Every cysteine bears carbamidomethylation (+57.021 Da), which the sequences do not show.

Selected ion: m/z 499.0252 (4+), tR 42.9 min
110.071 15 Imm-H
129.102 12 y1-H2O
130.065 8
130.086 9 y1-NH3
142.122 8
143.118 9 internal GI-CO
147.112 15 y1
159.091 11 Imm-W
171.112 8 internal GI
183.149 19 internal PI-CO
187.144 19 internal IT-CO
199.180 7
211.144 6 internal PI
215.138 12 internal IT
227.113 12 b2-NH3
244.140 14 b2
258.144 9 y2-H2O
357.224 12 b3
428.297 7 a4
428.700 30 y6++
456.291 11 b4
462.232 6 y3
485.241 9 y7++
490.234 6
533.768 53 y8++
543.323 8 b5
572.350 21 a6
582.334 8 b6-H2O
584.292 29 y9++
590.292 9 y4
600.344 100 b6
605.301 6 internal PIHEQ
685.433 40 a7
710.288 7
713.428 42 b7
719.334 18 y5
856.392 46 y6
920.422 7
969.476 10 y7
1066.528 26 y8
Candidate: SRIVSGIITPIHEQWEK (confidence 99%)
Modifications: none | Formula: C90H145N25O26 | Calculated mass: 1992.0793 Da | Precursor error: -3.8 ppm | Bonds covered: 14 of 16 | Species: Homo sapiens | Precursor neutral mass: 1992.072 Da

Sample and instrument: Origin (species): Homo sapiens. Experimental condition: strain: HEK293; material: cells; extract: total proteome; method: SILAC labelling; fraction: 08. Proteolytic enzyme: trypsin. Frag. method: HCD.